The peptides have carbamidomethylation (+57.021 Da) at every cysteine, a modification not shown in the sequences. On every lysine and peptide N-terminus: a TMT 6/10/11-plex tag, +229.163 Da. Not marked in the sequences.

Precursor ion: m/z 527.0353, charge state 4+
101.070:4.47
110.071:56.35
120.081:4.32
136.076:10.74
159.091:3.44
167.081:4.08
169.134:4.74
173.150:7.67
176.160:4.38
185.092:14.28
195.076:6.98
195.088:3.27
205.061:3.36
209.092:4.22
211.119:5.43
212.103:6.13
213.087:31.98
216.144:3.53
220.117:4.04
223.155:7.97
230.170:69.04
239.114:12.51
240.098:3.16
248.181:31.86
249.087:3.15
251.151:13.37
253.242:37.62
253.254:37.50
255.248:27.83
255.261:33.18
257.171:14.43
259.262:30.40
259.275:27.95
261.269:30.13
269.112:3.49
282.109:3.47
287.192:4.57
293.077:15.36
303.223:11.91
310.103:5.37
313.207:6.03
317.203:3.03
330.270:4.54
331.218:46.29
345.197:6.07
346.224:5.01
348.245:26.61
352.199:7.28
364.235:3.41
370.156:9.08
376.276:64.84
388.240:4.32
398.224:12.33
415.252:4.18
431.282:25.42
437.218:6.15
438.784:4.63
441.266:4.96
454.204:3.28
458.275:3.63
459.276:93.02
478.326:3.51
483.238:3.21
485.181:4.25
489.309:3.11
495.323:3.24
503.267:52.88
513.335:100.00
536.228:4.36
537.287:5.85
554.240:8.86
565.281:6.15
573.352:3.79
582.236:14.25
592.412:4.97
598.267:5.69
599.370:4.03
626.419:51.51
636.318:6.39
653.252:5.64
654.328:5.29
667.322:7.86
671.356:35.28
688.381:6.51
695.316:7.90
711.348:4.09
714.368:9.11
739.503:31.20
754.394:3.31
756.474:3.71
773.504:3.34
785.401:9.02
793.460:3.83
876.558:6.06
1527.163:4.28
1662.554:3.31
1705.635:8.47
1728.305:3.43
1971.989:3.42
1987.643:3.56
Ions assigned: 101.07 = imm. Q; 110.07 = imm. H; 185.09 = internal-PD-CO; 211.12 = internal-TH-CO; 212.10 = internal-NP; 213.09 = internal-PD; 223.16 = internal-HL-CO; 230.17 = whole tag; 239.11 = internal-TH; 251.15 = internal-HL; 257.17 = y2^2; 303.22 = a1; 331.22 = b1; 352.20 = internal-THL; 364.24 = internal-HLI; 370.16 = internal-MTH; 376.28 = y1; 431.28 = a2; 438.78 = y5^2; 441.27 = b2-H2O; 459.28 = b2; 483.24 = internal-MTHL; 485.18 = internal-DMTH; 489.31 = y6^2; 495.32 = y2-H2O; 513.34 = y2; 582.24 = internal-PDMTH; 626.42 = y3; 654.33 = b4-NH3; 671.36 = b4; 695.32 = internal-PDMTHL; 739.50 = y4; 785.40 = b5; 876.56 = y5
Best match: TQPDNPDMTHLIHK
Probability: 99%
Next best: n/a
Chemical formula: C86[13C]8H151N23[15N]2O27S | Monoisotopic mass: 2104.1141 Da | Mass error: -1.0 ppm | Explained intensity: 56% | Protein match: Endoplasmic reticulum-Golgi intermediate compartment protein 1 (MGAL_10B013827, A0A8B6EDP9) | Location: 138-151 | Organism: Mytilus galloprovincialis | Measured neutral mass: 2104.112 Da

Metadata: The sample originates from Mytilus galloprovincialis. Experimental condition: material: oocytes; multiplexed conditions: seawater control, DMSO 1.5 M, ethylene glycol 1.5 M, each cryoprotectant with flash freezing or monitored slow freezing; fraction: 4. Proteins were digested with trypsin. What were the spectra measured on? LTQ Orbitrap Elite.